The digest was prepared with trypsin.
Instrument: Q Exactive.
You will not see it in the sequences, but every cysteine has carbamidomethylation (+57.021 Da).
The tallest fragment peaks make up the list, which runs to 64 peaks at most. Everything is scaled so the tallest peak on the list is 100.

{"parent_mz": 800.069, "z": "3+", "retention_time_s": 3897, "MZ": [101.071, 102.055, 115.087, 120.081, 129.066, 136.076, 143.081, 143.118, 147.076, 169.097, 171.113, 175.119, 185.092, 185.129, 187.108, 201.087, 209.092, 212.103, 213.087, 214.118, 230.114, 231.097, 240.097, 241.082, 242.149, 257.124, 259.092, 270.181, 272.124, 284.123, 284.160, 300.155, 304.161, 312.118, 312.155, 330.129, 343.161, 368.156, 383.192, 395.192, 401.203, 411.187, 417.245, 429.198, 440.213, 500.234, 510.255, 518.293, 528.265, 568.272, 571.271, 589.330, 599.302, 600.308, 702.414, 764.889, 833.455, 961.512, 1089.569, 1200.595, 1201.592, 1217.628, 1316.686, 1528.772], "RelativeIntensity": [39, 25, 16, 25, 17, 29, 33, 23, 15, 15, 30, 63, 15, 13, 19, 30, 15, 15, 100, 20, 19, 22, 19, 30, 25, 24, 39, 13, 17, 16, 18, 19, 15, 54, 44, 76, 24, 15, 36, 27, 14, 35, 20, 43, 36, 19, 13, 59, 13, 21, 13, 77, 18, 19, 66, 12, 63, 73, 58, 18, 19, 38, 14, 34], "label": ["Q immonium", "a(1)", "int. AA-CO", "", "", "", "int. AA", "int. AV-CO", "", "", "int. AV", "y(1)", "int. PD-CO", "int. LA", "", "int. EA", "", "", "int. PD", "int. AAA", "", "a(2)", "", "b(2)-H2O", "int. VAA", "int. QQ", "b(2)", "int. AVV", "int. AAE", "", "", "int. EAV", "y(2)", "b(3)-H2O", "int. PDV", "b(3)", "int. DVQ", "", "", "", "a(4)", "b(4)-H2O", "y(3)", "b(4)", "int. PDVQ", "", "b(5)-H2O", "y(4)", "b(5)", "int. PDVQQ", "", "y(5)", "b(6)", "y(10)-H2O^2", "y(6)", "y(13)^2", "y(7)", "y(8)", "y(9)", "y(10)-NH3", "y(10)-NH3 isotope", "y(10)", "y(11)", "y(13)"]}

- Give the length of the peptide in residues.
  A total of 22 residues.

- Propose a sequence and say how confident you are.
  EEAVVAAAEPDVQQQMLATLER
Confidence: near certain, 99%

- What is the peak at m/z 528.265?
  m/z 528.265 is identified as b(5), representing the first 5 residues (EEAVV), charge 1+.

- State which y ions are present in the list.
  y1, y2, y3, y4, y5, y6, y7, y8, y9, y10, y11 and y13.

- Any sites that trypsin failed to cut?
  No.